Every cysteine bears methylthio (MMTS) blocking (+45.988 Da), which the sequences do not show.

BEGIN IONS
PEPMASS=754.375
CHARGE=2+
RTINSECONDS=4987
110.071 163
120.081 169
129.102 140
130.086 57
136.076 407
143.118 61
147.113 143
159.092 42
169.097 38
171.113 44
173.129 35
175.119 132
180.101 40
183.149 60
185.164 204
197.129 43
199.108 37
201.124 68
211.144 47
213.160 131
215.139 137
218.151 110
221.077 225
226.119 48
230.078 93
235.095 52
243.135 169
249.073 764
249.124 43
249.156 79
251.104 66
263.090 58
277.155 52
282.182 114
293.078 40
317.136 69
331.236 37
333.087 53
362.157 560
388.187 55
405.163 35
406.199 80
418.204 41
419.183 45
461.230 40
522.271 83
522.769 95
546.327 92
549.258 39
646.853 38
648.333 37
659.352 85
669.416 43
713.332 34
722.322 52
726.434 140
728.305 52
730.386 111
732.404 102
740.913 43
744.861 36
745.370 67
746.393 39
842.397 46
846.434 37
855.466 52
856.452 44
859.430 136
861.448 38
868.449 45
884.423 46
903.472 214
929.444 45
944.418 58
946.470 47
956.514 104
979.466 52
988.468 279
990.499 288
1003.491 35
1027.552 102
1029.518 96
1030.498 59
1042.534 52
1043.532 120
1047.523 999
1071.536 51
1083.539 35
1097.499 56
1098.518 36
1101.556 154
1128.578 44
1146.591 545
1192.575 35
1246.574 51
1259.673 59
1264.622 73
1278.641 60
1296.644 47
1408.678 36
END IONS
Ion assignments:
y1-H2O 129.10
y1-NH3 130.09
y1 147.11
Imm-W 159.09
internal IV-CO 185.16
y2-NH3 201.12
internal IV 213.16
y2 218.15
a2 221.08
internal CI-CO 235.10
b2 249.07
internal CI 263.09
y3 331.24
b3 362.16
b4 461.23
y6 546.33
y7 732.40
p-H2O++ 745.37
y9 903.47
b9-H2O 944.42
y10 990.50
y11-H2O 1029.52
y11-NH3 1030.50
y11 1047.52
y12-H2O 1128.58
y12 1146.59
y13 1259.67
y14 1408.68
Putative peptide: VCIVGSGNWGSAIAK
How sure: 99%
Alternatives: none close
Chemical formula: C65H106N18O19S2 | Share of listed intensity explained: 50% | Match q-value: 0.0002 | From protein: Glycerol-3-phosphate dehydrogenase [NAD(+)], cytoplasmic (Gpd1, O35077) | Position in protein: 6-20 | Residues whose order the peaks leave open: G7-N8, G10-A12
Apparently also in the isolation window: ELYLEEALQNER [z=2] - y1 175.12, b2 243.14, b3 406.20, y3 418.20, y5 659.35, y6 730.39, y7 859.43, y8 988.47, y9 1101.56, y10 1264.62

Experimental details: The sample originates from Rattus norvegicus. Recorded for this sample: strain: BXH6 recombinant inbred; material: liver; genotype: wild type. Proteins were subjected to digestion with trypsin. Tandem mass spectra were obtained on Orbitrap Exploris 480 by means of HCD fragmentation.